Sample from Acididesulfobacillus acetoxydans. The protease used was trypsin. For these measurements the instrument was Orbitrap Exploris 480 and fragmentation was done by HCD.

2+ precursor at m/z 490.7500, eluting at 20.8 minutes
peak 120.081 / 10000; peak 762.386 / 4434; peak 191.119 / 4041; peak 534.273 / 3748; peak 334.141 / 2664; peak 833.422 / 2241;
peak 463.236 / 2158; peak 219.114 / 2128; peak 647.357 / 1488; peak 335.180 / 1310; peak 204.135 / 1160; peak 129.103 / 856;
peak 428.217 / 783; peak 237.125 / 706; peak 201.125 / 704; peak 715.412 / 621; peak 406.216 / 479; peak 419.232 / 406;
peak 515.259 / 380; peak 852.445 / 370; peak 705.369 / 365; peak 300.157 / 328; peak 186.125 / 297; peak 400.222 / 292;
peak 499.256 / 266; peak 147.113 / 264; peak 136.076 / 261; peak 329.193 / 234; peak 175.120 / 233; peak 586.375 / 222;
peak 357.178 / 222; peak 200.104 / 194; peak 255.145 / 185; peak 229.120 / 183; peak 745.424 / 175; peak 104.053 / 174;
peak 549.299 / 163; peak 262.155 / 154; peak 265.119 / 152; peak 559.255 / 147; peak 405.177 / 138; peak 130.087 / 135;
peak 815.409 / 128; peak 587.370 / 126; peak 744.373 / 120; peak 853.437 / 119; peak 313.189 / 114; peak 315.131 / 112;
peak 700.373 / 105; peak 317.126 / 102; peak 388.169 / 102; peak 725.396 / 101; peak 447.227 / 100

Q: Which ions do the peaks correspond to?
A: 147.11 y1 | 204.14 y2 | 335.18 y3 | 406.22 y4 | 463.24 y5 | 534.27 y6 | 647.36 y7 | 762.39 y8 | 833.42 y9 | 219.11 b2 | 334.14 b3 | 447.23 b4 | 129.10 y1-H2O | 130.09 y1-NH3 | 186.13 y2-H2O | 744.37 y8-H2O | 815.41 y9-H2O | 191.12 a2 | 419.23 a4 | 200.10 internal AGA | 201.13 internal DI-CO | 229.12 internal DI | 300.16 internal ADI | 313.19 internal IAGA | 357.18 internal DIAG | 104.05 M immonium | 120.08 F immonium

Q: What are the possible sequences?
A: FADIAGAMGK
Confidence: firm, 99%

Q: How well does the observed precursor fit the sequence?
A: The calculated m/z comes out at 490.7471, for an error of +5.9 ppm.

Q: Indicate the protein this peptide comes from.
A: 1,3-propanediol dehydrogenase (DEACI_0773, A0A8S0VVU0), residues 304 to 313.

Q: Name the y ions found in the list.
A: y1, y2, y3, y4, y5, y6, y7, y8 and y9.

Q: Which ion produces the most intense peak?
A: The peak at m/z 120.081 is F immonium: the immonium ion of phenylalanine.